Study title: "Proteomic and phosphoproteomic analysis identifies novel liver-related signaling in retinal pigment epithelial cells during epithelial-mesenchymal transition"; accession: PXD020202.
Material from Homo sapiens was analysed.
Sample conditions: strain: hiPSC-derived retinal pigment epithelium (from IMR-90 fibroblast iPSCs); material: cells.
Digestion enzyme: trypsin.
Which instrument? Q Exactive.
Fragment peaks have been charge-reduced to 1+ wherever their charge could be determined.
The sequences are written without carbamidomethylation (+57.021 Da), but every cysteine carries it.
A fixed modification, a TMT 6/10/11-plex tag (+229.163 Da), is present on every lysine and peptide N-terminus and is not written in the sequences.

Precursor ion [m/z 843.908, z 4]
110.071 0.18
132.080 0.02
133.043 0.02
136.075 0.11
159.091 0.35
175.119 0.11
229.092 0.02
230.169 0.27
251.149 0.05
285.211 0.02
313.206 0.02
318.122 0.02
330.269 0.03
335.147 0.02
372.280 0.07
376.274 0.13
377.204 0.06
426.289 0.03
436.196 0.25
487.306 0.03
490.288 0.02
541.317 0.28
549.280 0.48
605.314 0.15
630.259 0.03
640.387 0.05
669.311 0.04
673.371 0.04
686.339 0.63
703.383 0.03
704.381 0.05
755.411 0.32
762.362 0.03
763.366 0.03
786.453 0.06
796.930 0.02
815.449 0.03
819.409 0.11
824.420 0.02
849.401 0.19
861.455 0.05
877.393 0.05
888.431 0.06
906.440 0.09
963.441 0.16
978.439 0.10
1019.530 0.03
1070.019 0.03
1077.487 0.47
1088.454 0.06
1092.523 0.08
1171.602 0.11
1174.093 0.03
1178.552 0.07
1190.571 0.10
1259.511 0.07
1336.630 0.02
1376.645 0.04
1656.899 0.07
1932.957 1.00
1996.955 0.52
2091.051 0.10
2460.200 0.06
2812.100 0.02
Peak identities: 175.119 y1+, 335.147 y2+, 436.196 y3+, 549.280 y4+, 686.339 y5+, 849.401 y6+, 963.441 y7+, 1077.487 y8+, 1190.571 y9+, 1376.645 y10+, 377.204 b1+, 490.288 b2+, 605.314 b3+, 704.381 b4+, 819.409 b5+, 906.440 b6+, 1019.530 b7+, 796.930 b10++, 861.455 b11++, 1996.955 b13+, 318.122 y2-NH3+, 669.311 y5-NH3+, 426.289 b2-CH4SO+, 541.317 b3-CH4SO+, 640.387 b4-CH4SO+, 755.411 b5-CH4SO+, 888.431 b6-H2O+, 1171.602 b9-CH4SO+, 1932.957 b13-CH4SO+, 2460.200 b17-CH4SO+, 229.092 NN internal, 251.149 HL internal, 487.306 KE internal, 703.383 TDKE internal, 762.362 DKEC internal, 110.071 imm(H), 133.043 imm(C(cam)), 136.075 imm(Y), 159.091 imm(W), 230.169 cleaved tag
Best match: M(+15.99)IDVDSLTDKECDWLNNYHLTCR (99%)
Elemental formula: C138[13C]8H228N36[15N]2O47S3
Bond coverage: 19 of 22
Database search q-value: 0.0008
Protein: Xaa-Pro aminopeptidase 1 (XPNPEP1, Q9NQW7)
Position in protein: 571-593
Precursor neutral mass: 3371.603 Da